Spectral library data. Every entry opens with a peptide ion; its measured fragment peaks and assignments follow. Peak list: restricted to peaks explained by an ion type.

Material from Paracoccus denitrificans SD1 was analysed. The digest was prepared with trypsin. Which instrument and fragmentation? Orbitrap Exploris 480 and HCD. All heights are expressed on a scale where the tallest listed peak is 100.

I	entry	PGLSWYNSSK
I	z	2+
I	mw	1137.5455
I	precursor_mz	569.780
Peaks
Mz 1041.498 Int 47 = y9, Mz 984.482 Int 19 = y8, Mz 871.393 Int 49 = y7, Mz 853.382 Int 4 = y7-H2O
Mz 784.360 Int 19 = y6, Mz 598.282 Int 24 = y5, Mz 560.774 Int 8 = prec-H2O++, Mz 541.272 Int 4 = b5
Mz 513.280 Int 4 = a5, Mz 435.219 Int 17 = y4, Mz 418.194 Int 4 = y4-NH3, Mz 355.197 Int 10 = b4
Mz 337.188 Int 9 = b4-H2O, Mz 327.203 Int 4 = a4, Mz 321.177 Int 14 = y3, Mz 274.117 Int 5 = internal SW
Mz 268.165 Int 22 = b3, Mz 240.170 Int 8 = a3, Mz 234.145 Int 12 = y2, Mz 216.134 Int 4 = y2-H2O
Mz 202.082 Int 6 = internal NS, Mz 159.092 Int 8 = Imm-W, Mz 155.081 Int 100 = b2, Mz 147.113 Int 16 = y1
Mz 136.076 Int 51 = Imm-Y, Mz 130.086 Int 7 = y1-NH3, Mz 129.102 Int 14 = y1-H2O, Mz 127.087 Int 20 = a2
Mz 87.056 Int 4 = Imm-N, Mz 86.097 Int 65 = Imm-L/I, Mz 84.082 Int 10 = Imm-K-NH3
Estimated confidence: 99%

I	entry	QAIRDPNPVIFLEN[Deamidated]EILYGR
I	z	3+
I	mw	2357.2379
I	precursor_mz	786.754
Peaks
Mz 1367.719 Int 49 = y11, Mz 1349.709 Int 4 = y11-H2O, Mz 1254.636 Int 59 = y10, Mz 1251.688 Int 9 = b11
Mz 1236.625 Int 4 = y10-H2O, Mz 1107.568 Int 42 = y9, Mz 1104.614 Int 22 = b10, Mz 1087.592 Int 5 = b10-NH3
Mz 994.484 Int 100 = y8, Mz 991.533 Int 35 = b9, Mz 976.471 Int 12 = y8-H2O, Mz 974.502 Int 7 = b9-NH3
Mz 963.537 Int 10 = a9, Mz 865.440 Int 69 = y7, Mz 795.410 Int 95 = b7, Mz 778.386 Int 23 = b7-NH3
Mz 777.397 Int 5 = b7-H2O, Mz 750.414 Int 41 = y6, Mz 626.345 Int 8 = b11++, Mz 621.374 Int 18 = y5
Mz 617.837 Int 4 = b11-NH3++, Mz 617.343 Int 4 = b11-H2O++, Mz 584.316 Int 7 = b5, Mz 552.812 Int 30 = b10++
Mz 544.302 Int 9 = b10-NH3++, Mz 543.807 Int 10 = b10-H2O++, Mz 508.288 Int 15 = y4, Mz 496.269 Int 51 = b9++
Mz 487.264 Int 20 = b9-H2O++, Mz 482.272 Int 38 = internal IRDP, Mz 446.735 Int 46 = b8++, Mz 438.225 Int 20 = b8-NH3++
Mz 437.729 Int 14 = b8-H2O++, Mz 398.209 Int 31 = b7++, Mz 395.203 Int 15 = y3, Mz 389.203 Int 12 = b7-H2O++
Mz 310.213 Int 4 = internal PVI, Mz 261.160 Int 19 = internal IF, Mz 243.134 Int 5 = internal LE, Mz 233.165 Int 22 = internal IF-CO
Mz 232.141 Int 12 = y2, Mz 215.139 Int 4 = internal LE-CO, Mz 200.103 Int 5 = b2, Mz 197.129 Int 10 = internal PV
Mz 175.119 Int 7 = y1, Mz 169.133 Int 17 = internal PV-CO
Estimated confidence: 99%